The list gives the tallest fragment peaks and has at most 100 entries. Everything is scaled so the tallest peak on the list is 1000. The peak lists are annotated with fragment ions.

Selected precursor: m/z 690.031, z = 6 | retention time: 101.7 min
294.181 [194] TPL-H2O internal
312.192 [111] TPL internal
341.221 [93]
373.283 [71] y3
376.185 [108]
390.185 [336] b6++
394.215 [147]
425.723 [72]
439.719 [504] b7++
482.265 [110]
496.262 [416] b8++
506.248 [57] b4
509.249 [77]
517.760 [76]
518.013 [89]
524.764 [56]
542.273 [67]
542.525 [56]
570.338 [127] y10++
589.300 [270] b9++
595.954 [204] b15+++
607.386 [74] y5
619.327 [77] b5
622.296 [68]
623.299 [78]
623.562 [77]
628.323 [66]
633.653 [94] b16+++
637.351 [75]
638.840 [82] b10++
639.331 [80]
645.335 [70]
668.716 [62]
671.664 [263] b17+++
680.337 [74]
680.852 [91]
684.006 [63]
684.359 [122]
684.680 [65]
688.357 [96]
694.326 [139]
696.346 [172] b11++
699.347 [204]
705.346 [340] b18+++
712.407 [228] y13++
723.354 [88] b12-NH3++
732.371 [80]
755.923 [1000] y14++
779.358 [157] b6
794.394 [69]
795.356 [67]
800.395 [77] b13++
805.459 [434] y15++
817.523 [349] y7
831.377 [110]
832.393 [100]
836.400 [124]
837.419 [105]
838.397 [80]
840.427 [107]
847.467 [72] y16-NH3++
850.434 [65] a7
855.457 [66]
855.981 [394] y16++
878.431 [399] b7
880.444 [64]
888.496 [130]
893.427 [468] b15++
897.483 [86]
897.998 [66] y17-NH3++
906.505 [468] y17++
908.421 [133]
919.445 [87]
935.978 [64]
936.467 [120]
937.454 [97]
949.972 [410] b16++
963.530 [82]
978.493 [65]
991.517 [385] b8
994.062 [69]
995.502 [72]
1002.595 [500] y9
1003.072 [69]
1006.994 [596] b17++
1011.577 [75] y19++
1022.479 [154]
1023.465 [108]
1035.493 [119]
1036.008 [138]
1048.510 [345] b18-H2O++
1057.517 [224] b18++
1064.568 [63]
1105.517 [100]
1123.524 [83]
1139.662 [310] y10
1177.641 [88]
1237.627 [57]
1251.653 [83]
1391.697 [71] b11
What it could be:
- HRPDLC(+57.02)VIWVDAHADINTPLTTVSGNIHGQPLSFLIK [0.99]
Mods: carbamidomethylation on C6; Monoisotopic mass: 4134.1473 Da; Explained intensity: 66%; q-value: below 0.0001; Species: Mus musculus; Neutral mass: 4134.142 Da

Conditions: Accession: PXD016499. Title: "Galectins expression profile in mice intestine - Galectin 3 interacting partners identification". The sample was prepared from Mus musculus. Recorded for this sample: strain: C57BL/6; material: jejunum enterocytes. Proteolysis: trypsin. Fragmented by HCD.